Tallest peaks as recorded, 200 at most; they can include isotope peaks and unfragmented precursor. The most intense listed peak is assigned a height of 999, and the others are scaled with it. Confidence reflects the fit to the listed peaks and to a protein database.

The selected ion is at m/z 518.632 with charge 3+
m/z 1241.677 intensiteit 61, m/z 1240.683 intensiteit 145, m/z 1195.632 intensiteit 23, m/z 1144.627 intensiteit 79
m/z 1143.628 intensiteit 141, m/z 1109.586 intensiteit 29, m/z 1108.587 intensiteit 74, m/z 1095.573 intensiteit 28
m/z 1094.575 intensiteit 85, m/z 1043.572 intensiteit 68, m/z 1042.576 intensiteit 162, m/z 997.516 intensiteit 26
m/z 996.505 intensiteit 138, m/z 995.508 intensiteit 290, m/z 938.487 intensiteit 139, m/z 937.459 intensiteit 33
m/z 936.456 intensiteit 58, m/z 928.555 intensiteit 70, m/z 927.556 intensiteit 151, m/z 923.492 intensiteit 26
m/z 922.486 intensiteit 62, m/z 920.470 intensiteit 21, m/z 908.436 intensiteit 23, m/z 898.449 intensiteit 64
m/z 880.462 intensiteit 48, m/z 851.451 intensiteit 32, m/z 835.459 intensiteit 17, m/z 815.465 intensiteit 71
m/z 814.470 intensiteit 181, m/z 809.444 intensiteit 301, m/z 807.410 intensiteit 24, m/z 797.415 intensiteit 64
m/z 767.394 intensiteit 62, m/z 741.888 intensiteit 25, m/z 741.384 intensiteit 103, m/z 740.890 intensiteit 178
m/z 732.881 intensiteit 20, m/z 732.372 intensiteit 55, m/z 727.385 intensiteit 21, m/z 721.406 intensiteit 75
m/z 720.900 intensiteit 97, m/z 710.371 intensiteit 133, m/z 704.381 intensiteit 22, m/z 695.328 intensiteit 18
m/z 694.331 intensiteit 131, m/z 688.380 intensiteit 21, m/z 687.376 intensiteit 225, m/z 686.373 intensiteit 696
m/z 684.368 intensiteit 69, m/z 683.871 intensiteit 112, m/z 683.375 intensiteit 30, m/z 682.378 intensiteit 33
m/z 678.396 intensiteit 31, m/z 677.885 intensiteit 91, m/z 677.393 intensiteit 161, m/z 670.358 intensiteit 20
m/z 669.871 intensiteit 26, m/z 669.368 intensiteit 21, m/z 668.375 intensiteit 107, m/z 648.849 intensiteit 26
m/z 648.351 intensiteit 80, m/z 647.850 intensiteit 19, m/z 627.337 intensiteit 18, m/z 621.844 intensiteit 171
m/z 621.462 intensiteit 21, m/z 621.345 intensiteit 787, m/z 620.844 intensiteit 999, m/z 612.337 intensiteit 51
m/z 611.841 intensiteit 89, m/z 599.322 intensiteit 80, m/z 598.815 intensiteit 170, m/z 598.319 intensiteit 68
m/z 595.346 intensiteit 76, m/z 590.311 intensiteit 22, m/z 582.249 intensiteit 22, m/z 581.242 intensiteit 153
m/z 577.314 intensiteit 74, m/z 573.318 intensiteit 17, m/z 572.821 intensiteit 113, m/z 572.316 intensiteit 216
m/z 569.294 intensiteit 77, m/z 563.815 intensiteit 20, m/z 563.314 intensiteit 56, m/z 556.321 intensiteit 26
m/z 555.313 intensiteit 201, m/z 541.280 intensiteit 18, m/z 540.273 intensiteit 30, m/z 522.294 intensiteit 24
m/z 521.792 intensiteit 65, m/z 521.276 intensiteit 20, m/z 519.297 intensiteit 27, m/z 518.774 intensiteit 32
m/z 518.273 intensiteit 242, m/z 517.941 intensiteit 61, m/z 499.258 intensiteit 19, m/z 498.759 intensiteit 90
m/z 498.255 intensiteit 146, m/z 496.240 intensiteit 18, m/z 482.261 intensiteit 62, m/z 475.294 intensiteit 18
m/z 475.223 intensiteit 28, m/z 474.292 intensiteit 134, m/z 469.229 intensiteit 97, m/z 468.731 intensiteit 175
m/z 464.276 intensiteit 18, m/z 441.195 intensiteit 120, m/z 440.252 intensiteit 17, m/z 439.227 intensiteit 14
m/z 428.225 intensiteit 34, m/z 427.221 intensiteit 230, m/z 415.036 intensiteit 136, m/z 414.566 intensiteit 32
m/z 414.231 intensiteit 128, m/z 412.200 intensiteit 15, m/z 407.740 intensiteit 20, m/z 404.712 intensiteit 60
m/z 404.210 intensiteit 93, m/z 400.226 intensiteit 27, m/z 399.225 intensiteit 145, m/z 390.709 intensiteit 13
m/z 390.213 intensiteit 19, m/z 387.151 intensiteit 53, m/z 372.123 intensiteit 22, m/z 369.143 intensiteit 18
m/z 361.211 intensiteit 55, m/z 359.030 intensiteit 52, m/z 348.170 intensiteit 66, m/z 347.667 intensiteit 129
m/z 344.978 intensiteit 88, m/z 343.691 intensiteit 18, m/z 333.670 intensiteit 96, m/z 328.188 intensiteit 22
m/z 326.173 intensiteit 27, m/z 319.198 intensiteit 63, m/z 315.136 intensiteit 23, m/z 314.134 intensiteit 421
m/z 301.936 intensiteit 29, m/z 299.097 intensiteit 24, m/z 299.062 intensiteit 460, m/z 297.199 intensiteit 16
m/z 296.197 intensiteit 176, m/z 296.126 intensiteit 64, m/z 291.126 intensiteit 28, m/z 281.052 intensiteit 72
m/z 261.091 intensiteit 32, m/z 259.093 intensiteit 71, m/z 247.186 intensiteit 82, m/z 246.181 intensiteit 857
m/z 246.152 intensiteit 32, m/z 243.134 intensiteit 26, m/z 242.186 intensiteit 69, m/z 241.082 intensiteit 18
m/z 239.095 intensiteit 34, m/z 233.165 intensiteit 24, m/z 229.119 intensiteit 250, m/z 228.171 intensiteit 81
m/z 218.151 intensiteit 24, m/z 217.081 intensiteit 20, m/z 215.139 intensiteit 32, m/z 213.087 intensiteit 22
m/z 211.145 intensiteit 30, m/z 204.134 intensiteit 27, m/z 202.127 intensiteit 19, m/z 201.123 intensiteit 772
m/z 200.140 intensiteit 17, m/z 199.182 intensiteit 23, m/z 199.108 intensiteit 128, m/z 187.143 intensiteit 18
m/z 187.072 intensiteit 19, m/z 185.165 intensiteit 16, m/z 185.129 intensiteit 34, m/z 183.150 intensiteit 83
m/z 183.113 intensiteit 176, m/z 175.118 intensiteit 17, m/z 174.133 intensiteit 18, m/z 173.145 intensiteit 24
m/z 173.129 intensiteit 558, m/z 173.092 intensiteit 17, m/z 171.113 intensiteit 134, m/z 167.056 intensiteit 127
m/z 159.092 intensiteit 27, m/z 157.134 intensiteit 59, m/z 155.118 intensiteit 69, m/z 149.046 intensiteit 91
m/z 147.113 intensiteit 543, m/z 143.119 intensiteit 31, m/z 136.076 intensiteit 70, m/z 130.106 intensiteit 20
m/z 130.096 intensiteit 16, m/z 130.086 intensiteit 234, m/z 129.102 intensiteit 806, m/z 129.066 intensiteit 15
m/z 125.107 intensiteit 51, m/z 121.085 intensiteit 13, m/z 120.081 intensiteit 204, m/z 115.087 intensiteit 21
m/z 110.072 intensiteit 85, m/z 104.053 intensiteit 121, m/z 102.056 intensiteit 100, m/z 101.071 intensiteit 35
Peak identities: y1 +K (147.113) | y2 +V (246.181) | y3 +D (361.211) | y4 +L (474.292) | y6 +PD (686.373) | y6^2 (343.691) | y7 +K (814.470) | y7^2 (407.740) | y8 +L (927.556) | y8^2 (464.276) | y9 +D (1042.576) | y9^2 (521.792) | y10 +T (1143.628) | y10^2 (572.316) | y11 +P (1240.683) | y11^2 (620.844) | y11^3 (414.231) | y12^2 +L (677.393) | y13^2 +S (720.900) | b2 +LS (201.123) | b6 (627.337) | y1-H2O (129.102) | y1-NH3 (130.086) | y2-H2O (228.171) | y7-NH3^2 (399.225) | y10-H2O^2 (563.314) | y11-H2O^2 (611.841) | y12-H2O^2 (668.375) | b2-H2O (183.113) | b3-H2O (296.197) | a2 (173.129) | PT-CO internal (171.113) | LP-CO internal (183.150) | PT internal (199.108) | LP internal (211.145) | PD internal (213.087) | TD internal (217.081) | DL internal (229.119) | LK internal (242.186) | PTD-H2O internal (296.126) | PTD internal (314.134) | PDL internal (326.173) | LDV internal (328.188) | LPTD internal (427.221) | PDLD internal (441.195) | PTDLK internal (555.313) | y1-H2O iso1 (130.106) | a2 iso1 (174.133) | b2 iso1 (202.127) | y2 iso1 (247.186) | b3-H2O iso1 (297.199) | PTD internal iso1 (315.136) | y11^3 iso1 (414.566) | LPTD internal iso1 (428.225) | y4 iso1 (475.294) | y9^2 iso1 (522.294) | PTDLK internal iso1 (556.321) | y10-H2O^2 iso1 (563.815) | y10^2 iso1 (572.821) | y10^2 iso2 (573.318) | y11-H2O^2 iso1 (612.337) | y11^2 iso1 (621.345) | y11^2 iso2 (621.844) | y6 iso1 (687.376) | y6 iso2 (688.380) | y13^2 iso1 (721.406) | y8 iso1 (928.555) | y9 iso1 (1043.572) | y10 iso1 (1144.627) | y11 iso1 (1241.677)
Likeliest peptide: LSLPTDLKPDLDVK
ID confidence: 99%
Modifications: none | Monoisotopic mass: 1552.8712 Da | Cleavages seen: 12 of 13 | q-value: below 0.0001 | Protein: Syntaxin-binding protein 5 (Stxbp5, Q8K400) | Location: 759-772 | Species: Mus musculus | Neutral mass: 1552.874 Da | Order not fixed by the main ion series: P9-D10

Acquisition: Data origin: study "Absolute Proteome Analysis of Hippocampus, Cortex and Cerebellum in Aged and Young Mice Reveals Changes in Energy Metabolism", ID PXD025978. Source organism: Mus musculus. Protease: trypsin. MS/MS on Q Exactive HF, fragmentation by HCD.